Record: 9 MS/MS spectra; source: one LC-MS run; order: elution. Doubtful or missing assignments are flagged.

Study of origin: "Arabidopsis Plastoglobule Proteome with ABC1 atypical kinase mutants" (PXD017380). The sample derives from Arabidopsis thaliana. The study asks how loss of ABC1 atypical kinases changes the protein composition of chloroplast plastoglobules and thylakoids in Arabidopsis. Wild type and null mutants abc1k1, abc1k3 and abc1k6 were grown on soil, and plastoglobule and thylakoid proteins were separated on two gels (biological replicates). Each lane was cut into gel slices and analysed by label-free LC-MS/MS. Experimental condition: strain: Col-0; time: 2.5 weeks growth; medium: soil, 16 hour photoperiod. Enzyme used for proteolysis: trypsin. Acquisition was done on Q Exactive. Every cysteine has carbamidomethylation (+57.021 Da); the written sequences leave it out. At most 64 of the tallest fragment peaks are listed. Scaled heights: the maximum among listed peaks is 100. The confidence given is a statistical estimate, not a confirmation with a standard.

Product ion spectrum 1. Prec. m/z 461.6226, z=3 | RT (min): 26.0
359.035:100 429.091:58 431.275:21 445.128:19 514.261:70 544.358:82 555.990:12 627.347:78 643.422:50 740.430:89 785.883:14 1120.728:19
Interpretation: IRDEILVIQRK, probability 99%
Chemical formula: C61H111N19O17
Intensity explained: 64%
Residues whose order the peaks leave open: I1-E4, Q9-K11
Identified fragments:
431.275,y3
514.261,b4
544.358,y4
627.347,b5
643.422,y5
740.430,b6

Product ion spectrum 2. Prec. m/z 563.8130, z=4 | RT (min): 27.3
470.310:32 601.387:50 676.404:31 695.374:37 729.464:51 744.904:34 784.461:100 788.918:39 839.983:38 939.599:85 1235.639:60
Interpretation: ANIEQEGNTVKEPIQNIKVK, probability 60%; none of these, probability 40%
Identified fragments:
470.310,y8^2
729.464,y6
784.461,y14^2
839.983,y15-18^2
939.599,y8

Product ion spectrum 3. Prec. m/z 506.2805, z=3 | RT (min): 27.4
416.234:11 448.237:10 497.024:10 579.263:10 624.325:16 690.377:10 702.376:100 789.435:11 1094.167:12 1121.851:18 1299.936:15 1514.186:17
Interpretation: IGVDNTKVLEATEK, probability 90%
Chemical formula: C65H113N17O24
Intensity explained: 61%
Residues whose order the peaks leave open: G2-V3, D4-K7, L9-E10, A11-K14
Identified fragments:
448.237,y4
624.325,y11^2
690.377,y6
702.376,y13^2
789.435,y7

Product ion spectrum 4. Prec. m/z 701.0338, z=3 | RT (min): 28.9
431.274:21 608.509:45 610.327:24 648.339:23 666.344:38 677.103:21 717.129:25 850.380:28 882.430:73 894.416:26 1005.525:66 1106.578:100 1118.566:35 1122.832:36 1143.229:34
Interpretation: SQKDIFYITGSSKEQLEK, probability 60%; none of these, probability 40%
Identified fragments:
610.327,y11^2
882.430,b7
1005.525,y9
1106.578,y10

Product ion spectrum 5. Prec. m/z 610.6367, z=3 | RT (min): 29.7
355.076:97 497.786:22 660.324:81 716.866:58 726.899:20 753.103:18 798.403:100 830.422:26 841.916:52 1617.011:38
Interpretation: FSYIAEREADEATLSK, probability 90%
Chemical formula: C80H124N20O29
Intensity explained: 57%
Residues whose order the peaks leave open: A5-K16
Identified fragments:
660.324,y12^2
716.866,y13^2
798.403,y14^2
841.916,y15^2

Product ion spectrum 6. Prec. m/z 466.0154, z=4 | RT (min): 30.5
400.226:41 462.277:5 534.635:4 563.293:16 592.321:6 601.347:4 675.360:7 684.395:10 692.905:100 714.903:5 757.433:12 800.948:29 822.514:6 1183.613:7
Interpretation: LFSEPVRLVEKYPAGR, probability 90%
Chemical formula: C86H137N23O23
Intensity explained: 84%
Residues whose order the peaks leave open: L1-F2, P5-K11, P13-R16
Identified fragments:
400.226,y4
462.277,y12^3
563.293,y5
684.395,y12-17^2
692.905,y12^2
757.433,y13^2
800.948,y14^2

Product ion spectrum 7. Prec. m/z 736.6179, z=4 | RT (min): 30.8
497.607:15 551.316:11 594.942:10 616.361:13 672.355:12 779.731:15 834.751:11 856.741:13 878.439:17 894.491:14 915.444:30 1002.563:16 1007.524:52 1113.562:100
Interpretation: VTIEM[Oxidation]QPDPEKATQEEVEEKNILEK, probability 90%
Chemical formula: C125H207N31O48S
Intensity explained: 62%
Residues whose order the peaks leave open: V1-Q6, P7-D8, P9-E10, K11-E16, E18-K20, N21-K25
Identified fragments:
551.316,y9^2
616.361,y5
894.491,y15^2
1002.563,y8
1007.524,y17^2
1113.562,y19^2

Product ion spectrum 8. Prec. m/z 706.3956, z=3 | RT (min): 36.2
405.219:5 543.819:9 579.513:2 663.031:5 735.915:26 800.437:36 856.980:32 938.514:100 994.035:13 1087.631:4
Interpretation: LQYLEGVIDERNVNITLK, probability 90%
Chemical formula: C94H157N25O30
Intensity explained: 95%
Residues whose order the peaks leave open: L1-Q2, G6-D9, E10-K18
Identified fragments:
405.219,b3
543.819,y9^2
735.915,y13^2
800.437,y14^2
856.980,y15^2
938.514,y16^2
994.035,y17-17^2

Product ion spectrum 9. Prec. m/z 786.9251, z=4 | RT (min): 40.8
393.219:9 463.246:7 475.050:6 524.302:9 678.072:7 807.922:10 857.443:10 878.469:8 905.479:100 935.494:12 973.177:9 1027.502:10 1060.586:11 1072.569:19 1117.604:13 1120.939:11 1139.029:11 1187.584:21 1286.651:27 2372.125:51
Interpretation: NLGSDPSKINPLVPVDLVVDHSIQVDFAR, probability 90%
Chemical formula: C140H226N38O44
Intensity explained: 54%
Residues whose order the peaks leave open: N1-L2, G3-V13, P14-V18, S22-D26, F27-R29
Identified fragments:
393.219,y3
905.479,y16^2
935.494,y8
973.177,y27^3
1072.569,y9
1187.584,y10
1286.651,y11